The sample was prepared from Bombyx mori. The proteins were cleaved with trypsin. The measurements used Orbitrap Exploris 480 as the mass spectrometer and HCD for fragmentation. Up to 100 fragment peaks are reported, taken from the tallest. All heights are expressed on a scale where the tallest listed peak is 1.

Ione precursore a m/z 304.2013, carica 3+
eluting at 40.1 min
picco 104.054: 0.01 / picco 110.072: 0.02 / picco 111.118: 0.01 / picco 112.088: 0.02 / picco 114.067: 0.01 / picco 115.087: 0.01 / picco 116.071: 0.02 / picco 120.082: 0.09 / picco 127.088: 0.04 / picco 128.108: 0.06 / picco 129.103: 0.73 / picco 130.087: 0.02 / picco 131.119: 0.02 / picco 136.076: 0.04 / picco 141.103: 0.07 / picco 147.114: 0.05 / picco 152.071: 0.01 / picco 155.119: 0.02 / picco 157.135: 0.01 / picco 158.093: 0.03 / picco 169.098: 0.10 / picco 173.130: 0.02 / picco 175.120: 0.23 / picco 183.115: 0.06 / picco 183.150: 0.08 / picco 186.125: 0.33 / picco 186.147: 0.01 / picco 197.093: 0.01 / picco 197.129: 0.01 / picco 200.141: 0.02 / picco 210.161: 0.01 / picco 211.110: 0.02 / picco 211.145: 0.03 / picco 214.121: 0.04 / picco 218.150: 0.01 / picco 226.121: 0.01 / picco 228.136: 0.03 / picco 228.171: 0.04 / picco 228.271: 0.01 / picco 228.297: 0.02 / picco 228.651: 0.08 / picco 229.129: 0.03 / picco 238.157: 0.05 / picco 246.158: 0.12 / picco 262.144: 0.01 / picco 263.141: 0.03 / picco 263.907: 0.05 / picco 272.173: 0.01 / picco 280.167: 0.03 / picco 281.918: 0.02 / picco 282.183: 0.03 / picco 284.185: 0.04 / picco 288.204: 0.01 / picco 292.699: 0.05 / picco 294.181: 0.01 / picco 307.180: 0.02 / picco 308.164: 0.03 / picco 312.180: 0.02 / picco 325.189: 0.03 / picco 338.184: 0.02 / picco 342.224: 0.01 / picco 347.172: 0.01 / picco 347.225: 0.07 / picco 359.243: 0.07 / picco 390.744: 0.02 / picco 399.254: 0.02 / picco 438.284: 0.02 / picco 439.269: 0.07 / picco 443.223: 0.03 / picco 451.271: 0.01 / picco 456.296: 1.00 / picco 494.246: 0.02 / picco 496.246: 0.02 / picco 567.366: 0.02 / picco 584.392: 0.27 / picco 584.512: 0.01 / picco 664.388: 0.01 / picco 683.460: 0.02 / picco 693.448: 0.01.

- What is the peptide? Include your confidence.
  * LNVKPIAR: 99%

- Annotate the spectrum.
  456.30 y4
186.13 int NV-CO
584.39 y5
175.12 y1
246.16 y2
183.15 int PI-CO
228.65 y4²⁺
359.24 y3
439.27 y4-NH3
292.70 y5²⁺
214.12 int NV
228.17 int VK
284.19 y5-NH3²⁺
211.15 int PI
228.14 b2
158.09 y1-NH3
229.13 y2-NH3
282.18 int PIA
112.09 immonium R-NH3
438.28 y4-H2O
390.74 y7-NH3²⁺
399.25 y7²⁺
211.11 b2-NH3
567.37 y5-NH3
200.14 a2
683.46 y6

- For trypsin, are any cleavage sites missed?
  None were missed.

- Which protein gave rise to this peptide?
  acetyl-CoA C-acetyltransferase (AACT_Bm, A5A797), residues 253 to 260; it is shared, with other genes numbering 1.

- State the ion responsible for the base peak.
  The annotation at m/z 456.296 is y4, which stands for the last 4 residues (PIAR), charge 1+.